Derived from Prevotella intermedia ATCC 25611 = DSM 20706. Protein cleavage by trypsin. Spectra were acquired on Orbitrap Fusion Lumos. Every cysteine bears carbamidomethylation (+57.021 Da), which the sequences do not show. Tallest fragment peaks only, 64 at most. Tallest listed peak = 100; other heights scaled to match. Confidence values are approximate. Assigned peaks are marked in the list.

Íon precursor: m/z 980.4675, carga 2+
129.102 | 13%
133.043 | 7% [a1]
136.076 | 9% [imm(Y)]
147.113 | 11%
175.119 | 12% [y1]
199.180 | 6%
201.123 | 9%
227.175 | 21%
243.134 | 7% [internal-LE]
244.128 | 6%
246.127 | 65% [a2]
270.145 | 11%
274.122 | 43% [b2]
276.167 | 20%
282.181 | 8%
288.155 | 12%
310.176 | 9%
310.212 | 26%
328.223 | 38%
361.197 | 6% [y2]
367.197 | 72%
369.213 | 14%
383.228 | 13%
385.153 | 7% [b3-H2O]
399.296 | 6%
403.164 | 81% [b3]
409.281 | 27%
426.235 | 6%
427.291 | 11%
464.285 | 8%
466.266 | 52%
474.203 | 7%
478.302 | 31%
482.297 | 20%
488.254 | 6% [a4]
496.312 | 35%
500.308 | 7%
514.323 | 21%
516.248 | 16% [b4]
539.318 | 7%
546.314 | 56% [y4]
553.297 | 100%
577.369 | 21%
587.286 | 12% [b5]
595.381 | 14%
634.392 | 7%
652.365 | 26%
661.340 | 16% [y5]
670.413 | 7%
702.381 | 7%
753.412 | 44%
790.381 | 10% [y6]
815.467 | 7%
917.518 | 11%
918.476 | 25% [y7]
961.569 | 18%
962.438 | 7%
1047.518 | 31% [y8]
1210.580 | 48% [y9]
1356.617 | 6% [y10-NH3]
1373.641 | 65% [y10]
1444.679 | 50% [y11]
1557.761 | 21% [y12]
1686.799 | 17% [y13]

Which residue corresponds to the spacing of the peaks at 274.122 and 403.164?
The gap amounts to 129.042; the matching residue is glutamate (E) at residue mass 129.043.

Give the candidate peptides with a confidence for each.
CLELAYYEKEDGKWR
Conf.: confident
Other possibilities: -

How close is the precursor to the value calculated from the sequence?
Theoretical m/z 980.4671; mass error +0.4 ppm.